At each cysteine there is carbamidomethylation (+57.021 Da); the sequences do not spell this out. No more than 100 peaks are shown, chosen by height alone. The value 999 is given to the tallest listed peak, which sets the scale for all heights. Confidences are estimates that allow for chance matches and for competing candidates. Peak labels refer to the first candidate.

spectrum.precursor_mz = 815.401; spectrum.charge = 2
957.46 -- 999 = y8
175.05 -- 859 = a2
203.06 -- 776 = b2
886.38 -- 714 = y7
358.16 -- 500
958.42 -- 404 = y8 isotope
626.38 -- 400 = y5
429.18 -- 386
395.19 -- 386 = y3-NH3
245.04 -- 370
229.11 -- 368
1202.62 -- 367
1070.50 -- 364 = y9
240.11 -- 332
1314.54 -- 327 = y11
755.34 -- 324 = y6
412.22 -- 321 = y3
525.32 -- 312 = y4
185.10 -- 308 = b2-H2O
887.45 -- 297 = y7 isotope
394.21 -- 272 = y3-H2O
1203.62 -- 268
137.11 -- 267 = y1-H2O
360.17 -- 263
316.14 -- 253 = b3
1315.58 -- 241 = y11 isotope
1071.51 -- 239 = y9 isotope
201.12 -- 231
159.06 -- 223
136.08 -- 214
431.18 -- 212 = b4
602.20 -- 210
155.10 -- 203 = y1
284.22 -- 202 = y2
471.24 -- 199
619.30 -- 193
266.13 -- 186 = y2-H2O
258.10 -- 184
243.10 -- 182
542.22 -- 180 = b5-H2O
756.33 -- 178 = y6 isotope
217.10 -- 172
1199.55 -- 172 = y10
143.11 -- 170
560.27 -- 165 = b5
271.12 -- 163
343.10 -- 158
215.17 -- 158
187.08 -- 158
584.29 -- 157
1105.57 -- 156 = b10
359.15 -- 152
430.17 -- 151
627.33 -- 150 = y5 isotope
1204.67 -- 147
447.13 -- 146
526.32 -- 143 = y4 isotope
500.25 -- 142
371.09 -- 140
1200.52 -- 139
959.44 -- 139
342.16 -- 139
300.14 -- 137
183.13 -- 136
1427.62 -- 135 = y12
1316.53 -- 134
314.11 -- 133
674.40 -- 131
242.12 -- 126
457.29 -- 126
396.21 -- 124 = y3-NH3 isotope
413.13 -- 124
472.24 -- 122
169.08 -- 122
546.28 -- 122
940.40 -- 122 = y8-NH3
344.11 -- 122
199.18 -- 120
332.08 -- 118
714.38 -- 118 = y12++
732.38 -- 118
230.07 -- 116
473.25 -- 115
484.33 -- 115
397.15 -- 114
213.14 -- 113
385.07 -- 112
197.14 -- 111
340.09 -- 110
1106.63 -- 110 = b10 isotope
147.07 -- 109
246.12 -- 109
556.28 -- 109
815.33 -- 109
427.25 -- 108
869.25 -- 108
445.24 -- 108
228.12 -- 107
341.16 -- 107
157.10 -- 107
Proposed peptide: AMLDELAMETLQEK(+8)
Confidence: high
Chemical formula: C62[13C]6H116N14[15N]2O25S2
Calculated mass: 1628.7881 Da
Share of listed intensity explained: 50%
Source protein: GRIP1-associated protein 1 (GRIPAP1, Q4V328)
Position in protein: 431-444

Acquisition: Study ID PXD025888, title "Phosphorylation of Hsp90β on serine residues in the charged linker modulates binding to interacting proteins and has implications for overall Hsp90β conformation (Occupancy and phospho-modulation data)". Sample source (organism): Homo sapiens. Data acquired on Orbitrap Fusion. Expect fragment mass errors of up to 0.5 m/z.